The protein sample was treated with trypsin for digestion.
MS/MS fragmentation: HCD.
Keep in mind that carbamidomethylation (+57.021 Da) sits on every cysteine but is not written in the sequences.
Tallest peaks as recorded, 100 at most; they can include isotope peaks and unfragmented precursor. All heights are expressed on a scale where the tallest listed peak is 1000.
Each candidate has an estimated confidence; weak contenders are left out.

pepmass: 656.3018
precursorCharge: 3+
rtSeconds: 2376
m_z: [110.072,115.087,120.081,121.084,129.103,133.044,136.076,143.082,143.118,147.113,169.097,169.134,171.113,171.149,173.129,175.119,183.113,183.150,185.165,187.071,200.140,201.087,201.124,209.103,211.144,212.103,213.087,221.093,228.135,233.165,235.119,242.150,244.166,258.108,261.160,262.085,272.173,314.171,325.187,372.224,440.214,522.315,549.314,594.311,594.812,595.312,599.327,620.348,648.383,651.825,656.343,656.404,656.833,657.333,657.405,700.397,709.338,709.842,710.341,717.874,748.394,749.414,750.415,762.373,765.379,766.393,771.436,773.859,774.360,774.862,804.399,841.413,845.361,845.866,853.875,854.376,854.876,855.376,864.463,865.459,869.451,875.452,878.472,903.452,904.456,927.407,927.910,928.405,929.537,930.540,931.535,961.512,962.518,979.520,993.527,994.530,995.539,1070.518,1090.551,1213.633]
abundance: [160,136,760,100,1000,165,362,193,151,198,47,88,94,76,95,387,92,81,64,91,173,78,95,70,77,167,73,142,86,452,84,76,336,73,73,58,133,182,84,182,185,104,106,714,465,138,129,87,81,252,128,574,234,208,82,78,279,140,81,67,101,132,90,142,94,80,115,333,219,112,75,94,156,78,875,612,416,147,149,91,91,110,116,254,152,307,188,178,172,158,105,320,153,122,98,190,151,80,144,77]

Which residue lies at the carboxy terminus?
Arginine, written R.

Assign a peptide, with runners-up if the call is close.
LFCEDDQRPVCLVCR (prob. 99%)

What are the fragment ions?
120.081 immonium F, 121.084 immonium F isotope, 133.044 immonium C(cam), 175.119 y1, 233.165 a2, 261.160 b2, 594.311 y9++, 594.812 y9++ isotope, 595.312 y9++ 2nd isotope, 651.825 y10++, 709.338 y11++, 709.842 y11++ isotope, 710.341 y11++ 2nd isotope, 773.859 y12++, 774.360 y12++ isotope, 774.862 y12++ 2nd isotope, 845.361 y13-NH3++, 845.866 y13-NH3++ isotope, 853.875 y13++, 854.376 y13++ isotope, 854.876 y13++ 2nd isotope, 855.376 y13++ 3rd isotope, 903.452 y7, 904.456 y7 isotope, 927.407 y14++, 927.910 y14++ isotope, 928.405 y14++ 2nd isotope

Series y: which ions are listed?
y1, y7, y9, y10, y11, y12, y13 and y14.

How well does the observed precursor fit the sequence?
Calculated m/z 656.3026 implies an error of -1.2 ppm.